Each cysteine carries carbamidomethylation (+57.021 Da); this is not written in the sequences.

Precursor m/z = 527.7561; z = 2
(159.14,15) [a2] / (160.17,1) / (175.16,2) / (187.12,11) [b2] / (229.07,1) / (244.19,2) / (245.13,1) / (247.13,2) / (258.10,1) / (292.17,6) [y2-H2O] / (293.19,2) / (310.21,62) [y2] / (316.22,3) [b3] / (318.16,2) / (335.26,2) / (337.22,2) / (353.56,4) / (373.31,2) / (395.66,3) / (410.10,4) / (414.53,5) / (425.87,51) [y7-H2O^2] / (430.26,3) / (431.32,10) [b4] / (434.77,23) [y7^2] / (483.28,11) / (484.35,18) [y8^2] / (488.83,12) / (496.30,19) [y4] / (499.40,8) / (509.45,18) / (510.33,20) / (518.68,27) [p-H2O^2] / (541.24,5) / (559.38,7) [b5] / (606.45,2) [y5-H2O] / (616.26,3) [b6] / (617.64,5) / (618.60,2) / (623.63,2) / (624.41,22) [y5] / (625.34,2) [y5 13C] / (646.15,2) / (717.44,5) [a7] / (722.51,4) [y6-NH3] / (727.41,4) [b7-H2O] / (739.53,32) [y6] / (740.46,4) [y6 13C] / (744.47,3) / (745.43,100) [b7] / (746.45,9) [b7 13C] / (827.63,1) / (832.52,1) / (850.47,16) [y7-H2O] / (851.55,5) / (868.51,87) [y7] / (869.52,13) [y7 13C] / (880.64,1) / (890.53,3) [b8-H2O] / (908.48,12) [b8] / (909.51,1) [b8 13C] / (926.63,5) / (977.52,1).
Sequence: SVEDKGEYK - 0.99
Explained intensity: 80%; Source protein: Thioredoxin reductase (trxB, P66010); Residues: 85-93; Stretches of unproven order: none

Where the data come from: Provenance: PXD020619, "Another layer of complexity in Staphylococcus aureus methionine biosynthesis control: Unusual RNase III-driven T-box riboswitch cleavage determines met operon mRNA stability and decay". Organism(s): Staphylococcus aureus subsp. aureus str. Newman. Conditions of this sample: strain: Newman; material: cells; medium: chemically defined medium without methionine; treatment: methionine addition after methionine deprivation; dose: 10 mM methionine. The protease here was trypsin. The fragment scans are low resolution (about ±0.5 m/z).